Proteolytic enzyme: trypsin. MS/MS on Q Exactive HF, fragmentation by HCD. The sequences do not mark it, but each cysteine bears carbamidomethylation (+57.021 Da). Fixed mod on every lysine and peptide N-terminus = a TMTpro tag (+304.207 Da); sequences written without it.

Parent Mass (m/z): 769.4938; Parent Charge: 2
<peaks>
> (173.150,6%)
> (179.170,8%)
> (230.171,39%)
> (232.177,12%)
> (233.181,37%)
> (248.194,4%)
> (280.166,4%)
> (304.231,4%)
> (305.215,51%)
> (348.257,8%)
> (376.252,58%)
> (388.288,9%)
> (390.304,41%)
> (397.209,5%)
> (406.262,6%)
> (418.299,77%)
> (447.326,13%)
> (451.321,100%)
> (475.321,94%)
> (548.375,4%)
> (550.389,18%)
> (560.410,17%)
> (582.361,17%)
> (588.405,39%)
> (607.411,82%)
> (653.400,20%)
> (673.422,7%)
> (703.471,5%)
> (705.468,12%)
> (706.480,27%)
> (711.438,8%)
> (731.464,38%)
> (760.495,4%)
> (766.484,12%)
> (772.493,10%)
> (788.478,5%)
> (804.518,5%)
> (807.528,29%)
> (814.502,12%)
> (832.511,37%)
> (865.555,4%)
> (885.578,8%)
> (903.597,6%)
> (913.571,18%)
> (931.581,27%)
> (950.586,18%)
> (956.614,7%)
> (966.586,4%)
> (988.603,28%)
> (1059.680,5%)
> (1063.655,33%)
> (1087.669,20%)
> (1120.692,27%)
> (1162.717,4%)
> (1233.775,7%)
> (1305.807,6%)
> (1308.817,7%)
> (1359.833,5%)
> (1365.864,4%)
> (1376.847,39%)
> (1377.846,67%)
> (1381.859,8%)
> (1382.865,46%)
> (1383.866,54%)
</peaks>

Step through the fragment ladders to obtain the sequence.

The neutral mass calculated from the precursor m/z 769.4938 and charge 2+ is 1536.973 Da.

Reading from the C-terminal end, the y series starts at water plus a proton (19.018):
y1 451.321: +432.303 = K(+304.21)
y2 550.389: +99.068 = V
y3 607.411: +57.022 = G
y4 706.480: +99.069 = V
y5 807.528: +101.048 = T
y6 950.586: +143.058 = E(+14.02)
y8 1120.692: +170.106 = a gap that may be A + V, or G + L/I (this step gives no order)
The gap from the last y ion to the whole peptide (MH+) is 417.29, which corresponds to L/I with the terminal +304.21

b series (read from the N-terminus; start 1.007, a proton):
b1 418.299: +417.292 = L/I with the terminal +304.21
b2 475.321: +57.022 = G
b3 588.405: +113.084 = L/I
b4 731.464: +143.059 = E(+14.02)
b5 832.511: +101.047 = T
b6 931.581: +99.070 = V
b7 988.603: +57.022 = G
b8 1087.669: +99.066 = V
The gap from the last b ion to the whole peptide (MH+, less water) is 432.30, which corresponds to K(+304.21)

The matched sequence, IGLE[Methyl]TVGVK, has a theoretical mass of 1536.974 Da. Telling L from I takes more than these masses.

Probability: 0.90
Fragment annotation:
305.215,cleaved tag
390.304,a1
418.299,b1
447.326,a2
451.321,y1
475.321,b2
550.389,y2
560.410,a3
588.405,b3
607.411,y3
703.471,a4
706.480,y4
731.464,b4
760.495,precursor-H2O 2+
804.518,a5
807.528,y5
814.502,b5-H2O
832.511,b5
913.571,b6-H2O
931.581,b6
950.586,y6
988.603,b7
1059.680,a8
1087.669,b8
1120.692,y8